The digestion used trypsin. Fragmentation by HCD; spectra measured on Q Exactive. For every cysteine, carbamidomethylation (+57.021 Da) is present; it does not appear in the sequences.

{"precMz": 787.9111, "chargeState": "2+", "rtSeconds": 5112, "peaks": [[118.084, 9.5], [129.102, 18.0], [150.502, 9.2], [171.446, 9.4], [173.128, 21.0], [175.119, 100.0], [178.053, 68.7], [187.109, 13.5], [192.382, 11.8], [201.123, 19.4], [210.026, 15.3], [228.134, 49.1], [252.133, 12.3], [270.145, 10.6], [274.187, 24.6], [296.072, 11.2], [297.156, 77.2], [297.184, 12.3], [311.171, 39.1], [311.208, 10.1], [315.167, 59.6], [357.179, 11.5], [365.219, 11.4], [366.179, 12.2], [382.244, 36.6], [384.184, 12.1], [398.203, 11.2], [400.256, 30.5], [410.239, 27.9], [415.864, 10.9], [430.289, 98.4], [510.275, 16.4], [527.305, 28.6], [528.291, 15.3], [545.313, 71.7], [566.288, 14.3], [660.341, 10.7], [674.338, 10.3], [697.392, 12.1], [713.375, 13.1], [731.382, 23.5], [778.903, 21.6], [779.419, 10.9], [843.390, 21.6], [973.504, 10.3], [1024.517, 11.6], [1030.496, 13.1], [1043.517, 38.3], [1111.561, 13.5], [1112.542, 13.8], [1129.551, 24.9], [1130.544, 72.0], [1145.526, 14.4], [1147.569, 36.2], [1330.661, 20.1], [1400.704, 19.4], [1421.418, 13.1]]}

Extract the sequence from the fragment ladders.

The precursor, m/z 787.9111 with charge state 2+, has neutral mass 1573.808 Da.

y-ion ladder, read starting at the C-terminus, from H2O plus a proton (19.018):
y1 175.119: +156.101 = R
y2 274.187: +99.068 = V
y3 430.289: +156.102 = R
y4 545.313: +115.024 = D
y5 660.341: +115.028 = D
y6 731.382: +71.041 = A
y8 973.504: +242.122 = perhaps E + L/I, or K + N (order unknown)
y10 1147.569: +174.065 = tentatively S + S
From: last y ion; to: whole peptide (MH+); difference: 427.25 = a gap, not read here

b series, N-terminal residue first, counted from a proton (1.007):
b(n) 228.134: +227.127 = perhaps A + R, or L/I + N, or Q + V (order unknown)
b(n) 315.167: +87.033 = S
b(n) 1030.496: +715.329 = a gap, not read here
b(n) 1145.526: +115.030 = D
b(n) 1400.704: +255.178 = perhaps R + V (order unknown)
Final b -> MH+ less water: 156.10 = R

b 315.167 plus y 1147.569 differs from the neutral mass plus two protons by 113.09 = L/I

Sequence with mass gaps: {227.127}SL{174.065}{242.122}ADDRVR. L is written for L/I.

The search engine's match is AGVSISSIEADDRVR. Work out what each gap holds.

227.127: AGV, 227.127 by calculation
174.065: SS, 174.064 by calculation
242.122: IE, 242.127 by calculation
Peptide mass: 1573.806 Da (calculated).

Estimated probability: 99%
Matched peaks: 175.119 (y1); 274.187 (y2); 430.289 (y3); 545.313 (y4); 660.341 (y5); 731.382 (y6); 973.504 (y8); 1147.569 (y10); 674.338 (y12++); 228.134 (b3); 315.167 (b4); 1030.496 (b11); 1145.526 (b12); 1400.704 (b14); 527.305 (y4-H2O); 528.291 (y4-NH3); 713.375 (y6-H2O); 843.390 (y7-NH3); 1043.517 (y9-NH3); 1129.551 (y10-H2O); 1130.544 (y10-NH3); 1330.661 (y12-NH3); 297.156 (b4-H2O); 410.239 (b5-H2O); 697.392 (b8-H2O); 778.903 (precursor-H2O++); 173.128 (int SI-CO); 187.109 (int VS); 201.123 (int SI)